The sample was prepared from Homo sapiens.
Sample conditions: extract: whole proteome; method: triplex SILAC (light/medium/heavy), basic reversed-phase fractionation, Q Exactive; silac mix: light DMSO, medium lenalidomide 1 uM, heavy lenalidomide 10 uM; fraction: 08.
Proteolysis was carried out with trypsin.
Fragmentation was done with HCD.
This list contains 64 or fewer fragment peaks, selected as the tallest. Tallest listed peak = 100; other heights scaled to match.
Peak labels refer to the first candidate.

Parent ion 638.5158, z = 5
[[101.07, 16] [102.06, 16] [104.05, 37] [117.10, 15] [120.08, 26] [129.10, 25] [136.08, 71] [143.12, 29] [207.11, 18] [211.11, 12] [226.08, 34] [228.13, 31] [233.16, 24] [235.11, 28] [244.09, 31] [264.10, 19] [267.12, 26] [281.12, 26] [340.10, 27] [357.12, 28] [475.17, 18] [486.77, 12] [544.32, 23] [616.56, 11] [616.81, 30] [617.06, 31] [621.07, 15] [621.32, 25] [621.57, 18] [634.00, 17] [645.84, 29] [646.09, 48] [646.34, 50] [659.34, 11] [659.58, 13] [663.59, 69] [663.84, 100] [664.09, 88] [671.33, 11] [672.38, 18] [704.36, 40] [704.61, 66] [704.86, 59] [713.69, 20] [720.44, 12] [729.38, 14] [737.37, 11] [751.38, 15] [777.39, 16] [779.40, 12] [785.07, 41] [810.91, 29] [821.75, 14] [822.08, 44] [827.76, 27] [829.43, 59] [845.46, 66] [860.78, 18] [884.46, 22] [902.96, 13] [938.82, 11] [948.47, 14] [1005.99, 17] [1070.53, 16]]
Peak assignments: 544.32 (y(5)), 672.38 (y(6) +Q), 486.77 (y(9) 2+ +GKD), 729.38 (y(13) 2+), 810.91 (y(14) 2+ +Y), 948.47 (y(16) 2+ +FQ), 1005.99 (y(17) 2+ +D), 713.69 (y(18) 3+ +K), 751.38 (y(19) 3+ +L), 785.07 (y(20) 3+ +T), 827.76 (y(21) 3+ +Q), 860.78 (y(22) 3+ +V), 884.46 (y(23) 3+ +A), 938.82 (y(24) 3+ +Y), 244.09 (b(2) +EN), 1070.53 (y(10)-NH3), 671.33 (y(12)-NH3 2+), 226.08 (b(2)-H2O), 357.12 (b(3)-H2O), 102.06 (a(1)), 101.07 (Q immonium), 104.05 (M immonium), 120.08 (F immonium), 136.08 (Y immonium)
Interpretation: ENMYAVQTLKDFQYVDRDGKDQGVNVR
Assignment confidence: firm, 99%
Also possible: none in contention
Modifications: none | Molecular formula: C137H214N40O46S | Calculated mass: 3187.5357 Da | Matched intensity: 31% | Source protein: Epsin-1 (EPN1, Q9Y6I3) | Residues: 98-124 | Observed mass: 3187.543 Da | Residues the ladder does not order: E1-N2, F12-Q13, V15-D18, G19-D21, G23-R27